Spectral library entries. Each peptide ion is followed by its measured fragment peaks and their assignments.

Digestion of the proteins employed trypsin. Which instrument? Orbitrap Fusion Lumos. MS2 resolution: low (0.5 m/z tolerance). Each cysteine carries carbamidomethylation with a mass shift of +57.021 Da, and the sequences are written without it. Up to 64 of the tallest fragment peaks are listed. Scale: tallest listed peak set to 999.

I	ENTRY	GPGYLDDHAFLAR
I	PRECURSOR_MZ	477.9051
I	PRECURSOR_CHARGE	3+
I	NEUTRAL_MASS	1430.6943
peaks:
155.0 | 101 = b2
159.0 | 94
175.2 | 103 = y1
193.2 | 77
212.2 | 81 = b3
221.1 | 66
223.2 | 137
246.3 | 60 = y2
347.3 | 95
348.3 | 56
357.8 | 238 = y6 2+
359.3 | 148 = y3
375.4 | 96
377.9 | 76
386.0 | 60
411.9 | 64
415.4 | 339 = y7 2+
416.2 | 97
453.4 | 147
456.2 | 60
459.2 | 613 = y12 3+
469.6 | 97
472.6 | 376
473.4 | 103
485.9 | 62
504.9 | 132
506.4 | 475 = y4
510.0 | 121
520.5 | 88 = y9-H2O 2+
527.4 | 92
529.5 | 739 = y9 2+
552.2 | 56
563.3 | 373
577.4 | 488 = y5
610.9 | 298 = y10 2+
613.4 | 87
617.5 | 85
621.7 | 65
624.4 | 80
630.7 | 104
639.3 | 787 = y11 2+
640.0 | 999
644.6 | 151
660.2 | 86
663.3 | 56
673.2 | 57
700.4 | 106
701.3 | 58
709.5 | 119
714.4 | 258 = y6
715.3 | 61 = y6 isotope
726.5 | 251
753.5 | 177
756.9 | 66
772.3 | 57
797.5 | 300
829.5 | 208 = y7
839.4 | 75
840.5 | 255
883.6 | 75
916.6 | 81
919.4 | 62
944.5 | 475 = y8
1057.7 | 233 = y9
Chance of being right: 99%